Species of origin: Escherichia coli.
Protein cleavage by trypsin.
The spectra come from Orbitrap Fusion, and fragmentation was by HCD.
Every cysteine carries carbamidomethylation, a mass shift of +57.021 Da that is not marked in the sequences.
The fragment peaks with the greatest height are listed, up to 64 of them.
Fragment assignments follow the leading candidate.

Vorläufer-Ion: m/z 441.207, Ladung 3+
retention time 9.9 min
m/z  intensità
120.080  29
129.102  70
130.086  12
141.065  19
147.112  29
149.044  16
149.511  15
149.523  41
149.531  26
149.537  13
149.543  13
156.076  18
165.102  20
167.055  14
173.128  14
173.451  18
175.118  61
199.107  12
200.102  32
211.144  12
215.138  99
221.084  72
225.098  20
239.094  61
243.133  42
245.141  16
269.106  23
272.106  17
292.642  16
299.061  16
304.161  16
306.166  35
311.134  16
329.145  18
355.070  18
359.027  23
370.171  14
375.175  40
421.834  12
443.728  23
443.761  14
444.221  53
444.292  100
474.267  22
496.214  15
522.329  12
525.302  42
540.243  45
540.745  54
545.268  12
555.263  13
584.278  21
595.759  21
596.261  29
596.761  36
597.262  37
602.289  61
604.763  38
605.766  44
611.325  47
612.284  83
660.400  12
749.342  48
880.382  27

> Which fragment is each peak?
ion	m/z
y1	175.118
a2	215.138
b2	243.133
y2	304.161
EAQ-H2O internal	311.134
EAQ internal	329.145
y7++	375.175
y9-NH3++	496.214
y10++	540.243
y10++ isotope	540.745
y5	555.263
y11-H2O++	595.759
y11-H2O++ isotope	596.261
y11-H2O++ 2nd isotope	596.761
y11-H2O++ 3rd isotope	597.262
y11++	604.763
y6	612.284
y7	749.342
y8	880.382

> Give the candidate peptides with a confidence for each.
1) IEAQMHGGGHER: near certain